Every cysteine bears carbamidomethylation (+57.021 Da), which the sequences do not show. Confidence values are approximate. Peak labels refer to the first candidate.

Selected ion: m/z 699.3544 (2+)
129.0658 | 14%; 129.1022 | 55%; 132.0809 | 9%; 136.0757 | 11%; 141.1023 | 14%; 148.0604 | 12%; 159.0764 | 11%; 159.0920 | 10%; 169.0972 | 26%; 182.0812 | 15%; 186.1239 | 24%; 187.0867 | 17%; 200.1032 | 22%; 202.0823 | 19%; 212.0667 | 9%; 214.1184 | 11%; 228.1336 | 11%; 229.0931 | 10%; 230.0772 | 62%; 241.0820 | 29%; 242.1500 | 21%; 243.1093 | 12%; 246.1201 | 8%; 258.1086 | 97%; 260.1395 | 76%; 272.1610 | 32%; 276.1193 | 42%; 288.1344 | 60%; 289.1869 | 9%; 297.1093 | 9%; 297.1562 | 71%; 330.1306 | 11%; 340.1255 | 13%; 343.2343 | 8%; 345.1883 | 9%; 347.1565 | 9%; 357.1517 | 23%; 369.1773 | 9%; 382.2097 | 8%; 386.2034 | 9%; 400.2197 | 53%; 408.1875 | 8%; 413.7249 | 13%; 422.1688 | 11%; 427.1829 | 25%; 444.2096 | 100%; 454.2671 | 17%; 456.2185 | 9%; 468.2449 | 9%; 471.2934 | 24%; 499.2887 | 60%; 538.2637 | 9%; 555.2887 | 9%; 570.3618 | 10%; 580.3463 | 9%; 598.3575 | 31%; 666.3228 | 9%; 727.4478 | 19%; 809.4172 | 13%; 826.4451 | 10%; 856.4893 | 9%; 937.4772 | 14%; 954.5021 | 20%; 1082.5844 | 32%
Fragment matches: y1 +E at 148.0604; y2 +Q at 276.1193; y3 +A at 347.1565; y4 +P at 444.2096; b2 +TG at 159.0764; b3 +I at 272.1610; b4 +Q at 400.2197; b5 +V at 499.2887; b6 +V at 598.3575; b8 +NN at 826.4451; b9 +Q at 954.5021; y2-H2O at 258.1086; y3-NH3 at 330.1306; y4-NH3 at 427.1829; b4-H2O at 382.2097; b6-H2O at 580.3463; b8-NH3 at 809.4172; b9-NH3 at 937.4772; a5 at 471.2934; a6 at 570.3618; int QPA at 297.1562; int NNQ at 357.1517; int VNNQ at 456.2185
ID: TGIQVVNNQPAQE [0.99]
PTMs: none
Formula: C58H96N18O22
Explained intensity: 48%
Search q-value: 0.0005
Measured neutral mass: 1396.694 Da

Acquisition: The sample material stems from Caenorhabditis elegans. Conditions of this sample: strain: syp-4::ha(ie29); gfp::cosa-1(meIs8); genotype: HA-tagged SYP-4, GFP-tagged COSA-1; material: meiotic nuclei from germline; time: young adult (48 hours after L1); medium: peptone-enriched nematode growth medium with E. coli OP50; treatment: bait: anti-HA antibody (SYP-4::HA); extract: anti-HA immunoprecipitation, in-gel digestion. Peptides were produced with chymotrypsin as the protease.